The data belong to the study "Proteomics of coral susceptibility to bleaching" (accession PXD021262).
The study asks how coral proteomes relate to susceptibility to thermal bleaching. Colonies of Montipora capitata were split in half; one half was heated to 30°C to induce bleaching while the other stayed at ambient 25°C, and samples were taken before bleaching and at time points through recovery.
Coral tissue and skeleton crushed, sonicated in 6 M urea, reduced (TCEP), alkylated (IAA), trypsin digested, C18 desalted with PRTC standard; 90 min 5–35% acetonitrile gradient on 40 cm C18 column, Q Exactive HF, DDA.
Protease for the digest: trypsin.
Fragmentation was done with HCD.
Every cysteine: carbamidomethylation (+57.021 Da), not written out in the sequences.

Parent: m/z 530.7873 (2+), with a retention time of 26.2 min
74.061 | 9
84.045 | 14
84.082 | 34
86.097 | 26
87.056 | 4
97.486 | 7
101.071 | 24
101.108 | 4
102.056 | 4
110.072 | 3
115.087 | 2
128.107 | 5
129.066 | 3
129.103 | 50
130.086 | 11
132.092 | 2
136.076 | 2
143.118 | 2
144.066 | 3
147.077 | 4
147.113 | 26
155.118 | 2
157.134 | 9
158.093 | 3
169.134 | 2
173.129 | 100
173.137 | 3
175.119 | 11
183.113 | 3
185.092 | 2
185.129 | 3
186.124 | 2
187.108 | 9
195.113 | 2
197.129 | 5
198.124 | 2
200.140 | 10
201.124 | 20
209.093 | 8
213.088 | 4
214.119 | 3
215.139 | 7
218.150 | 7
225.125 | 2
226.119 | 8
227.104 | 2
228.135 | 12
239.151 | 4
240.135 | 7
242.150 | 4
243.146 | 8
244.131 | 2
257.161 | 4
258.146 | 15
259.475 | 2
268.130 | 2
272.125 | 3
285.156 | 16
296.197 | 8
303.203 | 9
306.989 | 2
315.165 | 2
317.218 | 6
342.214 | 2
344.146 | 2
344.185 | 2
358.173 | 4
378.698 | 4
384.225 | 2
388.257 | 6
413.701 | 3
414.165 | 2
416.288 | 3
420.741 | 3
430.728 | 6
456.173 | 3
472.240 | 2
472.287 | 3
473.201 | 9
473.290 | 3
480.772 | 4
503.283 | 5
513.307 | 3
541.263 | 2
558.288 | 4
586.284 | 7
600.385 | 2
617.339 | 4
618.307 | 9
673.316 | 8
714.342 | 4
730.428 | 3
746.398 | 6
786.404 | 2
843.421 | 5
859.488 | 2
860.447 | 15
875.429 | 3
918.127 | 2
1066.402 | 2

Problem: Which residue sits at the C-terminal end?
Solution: K (lysine).

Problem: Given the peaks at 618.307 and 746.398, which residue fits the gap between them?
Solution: Gap: 128.091 | Match: lysine (K) | Residue mass: 128.095

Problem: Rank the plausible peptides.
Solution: TVNKDDIQK (confidence 99%)

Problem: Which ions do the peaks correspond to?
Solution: 147.113 -> y1, 388.257 -> y3, 503.283 -> y4, 618.307 -> y5, 746.398 -> y6, 860.447 -> y7, 430.728 -> y7^2, 201.124 -> b2, 315.165 -> b3, 558.288 -> b5, 673.316 -> b6, 786.404 -> b7, 129.103 -> y1-18, 130.086 -> y1-17, 257.161 -> y2-18, 258.146 -> y2-17, 843.421 -> y7-17, 183.113 -> b2-18, 541.263 -> b5-17, 74.061 -> a1, 173.129 -> a2, 342.214 -> int VNK, 344.146 -> int DDI, 358.173 -> int NKD, 472.240 -> int KDDI, 473.201 -> int NKDD, 84.045 -> immonium Q-17, 84.082 -> immonium K-17, 86.097 -> immonium L/I, 87.056 -> immonium N, 101.071 -> immonium Q, 101.108 -> immonium K

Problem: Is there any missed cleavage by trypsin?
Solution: The count is 1, after K4.

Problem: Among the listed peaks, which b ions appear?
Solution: b2, b3, b5, b6 and b7.

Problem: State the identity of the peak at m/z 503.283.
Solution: The identity of the m/z 503.283 peak is y4: the last 4 residues (DIQK), charge 1+.

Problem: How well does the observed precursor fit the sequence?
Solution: The expected m/z is 530.7853, making the error +3.8 ppm.